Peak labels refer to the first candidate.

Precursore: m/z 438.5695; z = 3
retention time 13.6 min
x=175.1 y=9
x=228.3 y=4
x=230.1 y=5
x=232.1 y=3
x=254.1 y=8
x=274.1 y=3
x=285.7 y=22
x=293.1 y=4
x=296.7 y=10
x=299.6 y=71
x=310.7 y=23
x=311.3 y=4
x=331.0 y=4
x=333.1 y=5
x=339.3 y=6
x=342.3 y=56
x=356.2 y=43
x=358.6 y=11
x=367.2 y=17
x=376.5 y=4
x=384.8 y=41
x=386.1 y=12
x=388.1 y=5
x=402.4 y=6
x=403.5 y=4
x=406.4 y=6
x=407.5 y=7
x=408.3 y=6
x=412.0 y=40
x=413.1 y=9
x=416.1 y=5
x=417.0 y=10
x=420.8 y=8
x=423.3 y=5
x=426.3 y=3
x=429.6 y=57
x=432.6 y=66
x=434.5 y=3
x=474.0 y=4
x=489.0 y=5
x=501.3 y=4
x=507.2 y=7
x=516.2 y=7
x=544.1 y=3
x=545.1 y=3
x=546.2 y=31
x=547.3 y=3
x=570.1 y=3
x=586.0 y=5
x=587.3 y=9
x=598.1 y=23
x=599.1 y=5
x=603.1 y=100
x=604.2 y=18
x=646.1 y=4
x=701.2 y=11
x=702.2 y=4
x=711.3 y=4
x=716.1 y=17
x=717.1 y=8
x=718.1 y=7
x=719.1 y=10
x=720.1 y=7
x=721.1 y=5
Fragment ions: y1 (175.1), y2 (274.1), y3 (388.1), y4 (489.0), y5 (546.2), y6 (603.1), y7 (716.1), y7²⁺ (358.6), b1 (367.2), b3 (598.1), b3²⁺ (299.6), b4 (711.3), b4²⁺ (356.2), b5²⁺ (384.8), precursor-H2O³⁺ (432.6), y5 isotope (547.3), b3 isotope (599.1), y6 isotope (604.2), y7 isotope (717.1)
Possible identities:
#1 [TMT6plex]-HAC[Carbamidomethyl]IGGTNVR (secure)
Chemical formula: C51[13C]4H93N18[15N]O16S | Monoisotopic mass: 1312.6873 Da | Error: -0.5 ppm | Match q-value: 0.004 | Cleavage: one end was not made by the enzyme | Residues whose order the peaks leave open: A2-C3

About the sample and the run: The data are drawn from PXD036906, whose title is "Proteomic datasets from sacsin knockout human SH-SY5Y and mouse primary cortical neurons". In terms of species, the sample is from Mus musculus. Peptides were produced with trypsin as the protease. Fragmented by CID. MS2 resolution: low (0.5 m/z tolerance).